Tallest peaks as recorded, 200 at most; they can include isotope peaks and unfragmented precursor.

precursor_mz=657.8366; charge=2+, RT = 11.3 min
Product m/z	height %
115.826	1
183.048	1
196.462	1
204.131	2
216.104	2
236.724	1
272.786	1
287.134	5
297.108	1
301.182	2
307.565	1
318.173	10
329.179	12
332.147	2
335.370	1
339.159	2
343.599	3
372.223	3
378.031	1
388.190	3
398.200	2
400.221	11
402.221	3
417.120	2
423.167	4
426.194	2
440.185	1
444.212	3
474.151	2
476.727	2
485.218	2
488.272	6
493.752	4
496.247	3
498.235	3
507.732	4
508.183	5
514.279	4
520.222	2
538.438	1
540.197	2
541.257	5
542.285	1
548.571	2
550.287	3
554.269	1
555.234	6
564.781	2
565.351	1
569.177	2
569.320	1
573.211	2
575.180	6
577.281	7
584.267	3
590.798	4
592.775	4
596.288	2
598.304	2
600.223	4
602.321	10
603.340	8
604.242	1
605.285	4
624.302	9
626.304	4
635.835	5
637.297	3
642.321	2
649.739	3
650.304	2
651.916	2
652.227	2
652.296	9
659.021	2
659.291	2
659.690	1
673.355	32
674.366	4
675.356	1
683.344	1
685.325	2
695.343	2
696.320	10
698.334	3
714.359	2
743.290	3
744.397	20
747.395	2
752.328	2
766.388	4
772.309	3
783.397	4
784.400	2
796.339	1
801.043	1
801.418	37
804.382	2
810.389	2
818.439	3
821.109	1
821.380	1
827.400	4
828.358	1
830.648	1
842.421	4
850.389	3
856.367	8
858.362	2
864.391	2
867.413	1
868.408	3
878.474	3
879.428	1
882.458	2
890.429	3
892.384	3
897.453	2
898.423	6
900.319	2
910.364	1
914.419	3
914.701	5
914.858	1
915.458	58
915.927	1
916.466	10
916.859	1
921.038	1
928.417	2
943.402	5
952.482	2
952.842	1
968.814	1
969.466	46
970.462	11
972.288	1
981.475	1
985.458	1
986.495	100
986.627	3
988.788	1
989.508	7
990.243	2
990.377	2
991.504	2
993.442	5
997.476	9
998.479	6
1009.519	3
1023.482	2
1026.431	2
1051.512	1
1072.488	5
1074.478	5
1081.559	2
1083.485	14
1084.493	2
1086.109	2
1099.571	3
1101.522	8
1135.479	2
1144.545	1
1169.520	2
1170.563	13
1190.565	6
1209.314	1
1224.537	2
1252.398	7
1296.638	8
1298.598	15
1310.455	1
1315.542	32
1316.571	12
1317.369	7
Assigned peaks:
204.13 y2 +GK
318.17 y3 +N
488.27 y5 +GI
602.32 y6 +N
673.36 y7 +A
744.40 y8 +A
801.42 y9 +G
915.46 y10 +N
986.50 y11 +A
493.75 y11++
1099.57 y12 +I
550.29 y12++
329.18 b4
400.22 b5 +A
642.32 b8 +NGA
827.40 b10 +AN
898.42 y10-NH3
969.47 y11-NH3
496.25 b6-H2O
624.30 b8-H2O
695.34 b9-H2O
696.32 b9-NH3
810.39 b10-NH3
372.22 a5
916.47 y10 isotope
970.46 y11-NH3 isotope
Candidate: SGAIANGAANGINGK, very high
Modifications: none
Calculated monoisotopic mass: 1313.6688 Da
Explained intensity: 47%
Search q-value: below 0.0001
Source protein: Kinesin-like protein (PDIGIT_LOCUS3882, A0A9W4U9I1)
Residues: 725-739
Neutral mass: 1313.659 Da

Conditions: The sample under study is from Periconia digitata. Conditions of this sample: strain: Y3 (CNCM I-4278); material: mycelium. The protease here was trypsin. Acquisition was done on timsTOF Pro.